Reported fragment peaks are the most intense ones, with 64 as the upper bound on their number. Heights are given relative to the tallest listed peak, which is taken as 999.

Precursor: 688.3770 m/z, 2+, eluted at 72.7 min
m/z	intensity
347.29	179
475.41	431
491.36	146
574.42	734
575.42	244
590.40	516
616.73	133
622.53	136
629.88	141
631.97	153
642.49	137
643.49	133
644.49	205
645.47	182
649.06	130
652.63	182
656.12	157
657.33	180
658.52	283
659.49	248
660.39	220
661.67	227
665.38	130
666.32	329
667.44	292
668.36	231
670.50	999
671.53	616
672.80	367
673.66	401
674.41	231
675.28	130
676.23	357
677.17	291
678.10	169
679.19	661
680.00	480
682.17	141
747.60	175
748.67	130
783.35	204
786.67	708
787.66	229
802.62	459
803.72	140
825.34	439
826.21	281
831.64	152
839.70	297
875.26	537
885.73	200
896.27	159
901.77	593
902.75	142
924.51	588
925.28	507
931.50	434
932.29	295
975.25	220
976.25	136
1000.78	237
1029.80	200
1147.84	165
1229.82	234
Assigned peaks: 347.29 (y(3)); 475.41 (y(4)); 491.36 (b(4)); 574.42 (y(5)); 575.42 (y(5) 13C); 590.40 (b(5)); 679.19 (precursor-H2O^2); 786.67 (y(7)); 787.66 (y(7) 13C); 802.62 (b(7)); 803.72 (b(7) 13C); 885.73 (y(8)); 901.77 (b(8)); 902.75 (b(8) 13C); 1000.78 (y(9)); 1029.80 (b(9)); 1147.84 (y(10)); 1229.82 (b(11))
Best candidate: DLFDVVIVQAEK [99%]
Modifications: none | Calculated mass: 1374.7395 Da | Mass error: -0.0 ppm | Matched intensity: 33% | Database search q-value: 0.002 | Order not shown by the fragments: D1-L2, V6-I7, A10-E11

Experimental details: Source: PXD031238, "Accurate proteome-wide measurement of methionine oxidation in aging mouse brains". The sample under study is from Mus musculus. Recorded for this sample: strain: C57BL/6; material: brain cortex. Peptides were generated by digestion with trypsin. Instrument = Orbitrap Fusion Lumos; fragmentation = CID. Fragment m/z values are accurate only to about 0.5.